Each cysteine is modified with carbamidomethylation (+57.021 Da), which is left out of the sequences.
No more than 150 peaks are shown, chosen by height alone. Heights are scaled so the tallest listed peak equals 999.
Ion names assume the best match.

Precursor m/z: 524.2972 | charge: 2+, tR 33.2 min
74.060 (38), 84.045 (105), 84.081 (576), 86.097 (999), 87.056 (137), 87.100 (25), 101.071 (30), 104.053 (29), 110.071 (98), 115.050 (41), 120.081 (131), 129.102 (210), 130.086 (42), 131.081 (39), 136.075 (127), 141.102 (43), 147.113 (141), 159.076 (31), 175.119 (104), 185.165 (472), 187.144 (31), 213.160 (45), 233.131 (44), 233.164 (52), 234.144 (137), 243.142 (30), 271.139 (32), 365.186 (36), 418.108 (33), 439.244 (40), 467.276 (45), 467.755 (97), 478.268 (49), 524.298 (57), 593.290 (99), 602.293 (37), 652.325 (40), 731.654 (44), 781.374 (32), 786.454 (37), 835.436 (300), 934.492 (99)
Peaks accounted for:
y1 +K 147.11
y2 +S 234.14
y3 +M 365.19
y4 +L 478.27
y5 +D 593.29
y6 +K[GG] 835.44
y7 +V 934.49
y7++ 467.76
b2 +IV 213.16
y1-H2O 129.10
y1-NH3 130.09
a2 185.17
prec++ 524.30
internal K[GG]DLM 602.29
imm K-NH3 84.08
imm L/I 86.10
imm M 104.05
imm L/I 13C 87.10
Plausible peptides:
* IVK[GG]DLMSK | 0.99
Modified residues: a diglycine remnant of ubiquitin on K3
Chemical formula: C45H82N12O14S
Monoisotopic mass: 1046.5794 Da
Mass error: +0.4 ppm
Matched intensity: 71%
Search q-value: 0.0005

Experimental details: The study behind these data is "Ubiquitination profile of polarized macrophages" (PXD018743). Species: Mus musculus. Recorded for this sample: material: macrophages; treatment: vehicle (PBS); extract: K-ε-GG ubiquitin remnant peptide enrichment. Enzymatic digestion was performed using trypsin. Spectra from Q Exactive, fragmentation method HCD.